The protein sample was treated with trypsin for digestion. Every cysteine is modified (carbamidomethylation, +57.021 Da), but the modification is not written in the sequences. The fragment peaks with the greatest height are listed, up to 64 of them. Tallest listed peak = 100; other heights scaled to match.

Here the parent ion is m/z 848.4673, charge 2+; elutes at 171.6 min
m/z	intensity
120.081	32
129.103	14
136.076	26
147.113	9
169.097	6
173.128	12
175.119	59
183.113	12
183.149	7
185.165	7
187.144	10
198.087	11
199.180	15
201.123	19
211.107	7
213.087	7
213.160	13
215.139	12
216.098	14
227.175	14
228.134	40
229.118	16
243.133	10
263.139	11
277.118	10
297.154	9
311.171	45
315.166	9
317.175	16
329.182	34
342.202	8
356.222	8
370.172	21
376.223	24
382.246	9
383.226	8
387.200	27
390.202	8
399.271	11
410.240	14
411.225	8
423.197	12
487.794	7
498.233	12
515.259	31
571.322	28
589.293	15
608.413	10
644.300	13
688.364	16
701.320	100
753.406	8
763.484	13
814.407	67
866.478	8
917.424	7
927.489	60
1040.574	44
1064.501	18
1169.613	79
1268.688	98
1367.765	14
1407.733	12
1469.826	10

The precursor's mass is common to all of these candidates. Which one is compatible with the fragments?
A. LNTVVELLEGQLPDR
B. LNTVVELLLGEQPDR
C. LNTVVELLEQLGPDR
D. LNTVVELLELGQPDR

B
Matches among the b and y ions: 10 for A, 13 for B, 10 for C and 11 for D.

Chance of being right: 0.99
What each peak is: 173.13 int(TV-CO), 175.12 y1, 183.11 int(TV-H2O), 198.09 int(NT-H2O), 199.18 int(LL-CO), 201.12 int(TV), 211.11 b2-NH3, 213.09 int(PD), 215.14 int(EL-CO), 216.10 int(NT), 227.18 int(LL), 228.13 b2, 229.12 int(VE), 243.13 int(EL), 297.15 int(NTV-H2O), 311.17 b3-H2O, 315.17 int(NTV), 329.18 b3, 342.20 int(VEL), 370.17 y3-NH3, 387.20 y3, 410.24 b4-H2O, 411.23 b4-NH3, 498.23 y4-NH3, 515.26 y4, 644.30 y5, 701.32 y6, 814.41 y7, 927.49 y8, 1040.57 y9, 1169.61 y10, 1268.69 y11, 1367.77 y12